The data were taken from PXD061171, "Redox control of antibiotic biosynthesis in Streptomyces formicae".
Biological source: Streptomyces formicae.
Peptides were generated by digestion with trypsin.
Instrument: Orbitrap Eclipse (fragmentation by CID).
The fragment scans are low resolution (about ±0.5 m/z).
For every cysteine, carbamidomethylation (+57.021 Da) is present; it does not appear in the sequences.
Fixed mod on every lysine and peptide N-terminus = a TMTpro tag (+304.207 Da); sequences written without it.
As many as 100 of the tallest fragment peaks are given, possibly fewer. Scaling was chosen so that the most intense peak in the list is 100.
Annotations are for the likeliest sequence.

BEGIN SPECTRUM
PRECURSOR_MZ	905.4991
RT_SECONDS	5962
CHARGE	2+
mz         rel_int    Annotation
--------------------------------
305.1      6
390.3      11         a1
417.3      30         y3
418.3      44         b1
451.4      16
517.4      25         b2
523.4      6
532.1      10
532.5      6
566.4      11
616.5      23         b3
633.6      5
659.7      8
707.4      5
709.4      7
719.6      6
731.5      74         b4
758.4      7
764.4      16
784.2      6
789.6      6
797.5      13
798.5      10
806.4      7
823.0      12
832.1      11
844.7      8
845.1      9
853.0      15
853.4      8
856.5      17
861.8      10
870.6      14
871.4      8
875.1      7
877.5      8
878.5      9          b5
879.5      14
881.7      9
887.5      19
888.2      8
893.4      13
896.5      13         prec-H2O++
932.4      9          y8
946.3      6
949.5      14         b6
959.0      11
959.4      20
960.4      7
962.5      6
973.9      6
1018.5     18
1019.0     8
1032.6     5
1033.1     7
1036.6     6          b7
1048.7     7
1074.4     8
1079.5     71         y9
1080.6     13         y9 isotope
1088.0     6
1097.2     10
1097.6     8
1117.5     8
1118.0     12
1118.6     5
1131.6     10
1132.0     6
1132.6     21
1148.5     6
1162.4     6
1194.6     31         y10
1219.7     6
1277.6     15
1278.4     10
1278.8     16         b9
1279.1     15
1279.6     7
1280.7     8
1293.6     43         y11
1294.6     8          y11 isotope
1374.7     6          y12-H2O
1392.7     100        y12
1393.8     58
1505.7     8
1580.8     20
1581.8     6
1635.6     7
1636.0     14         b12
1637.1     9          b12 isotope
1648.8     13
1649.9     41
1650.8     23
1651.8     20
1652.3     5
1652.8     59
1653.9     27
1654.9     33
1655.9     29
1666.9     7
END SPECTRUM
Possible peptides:
* IVVDFASLEDLER: 99%
Backbone bonds with an ion: 10 of 12; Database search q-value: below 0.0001; Organism: Streptomyces formicae; Stretches of unproven order: L8-E9, L11-E12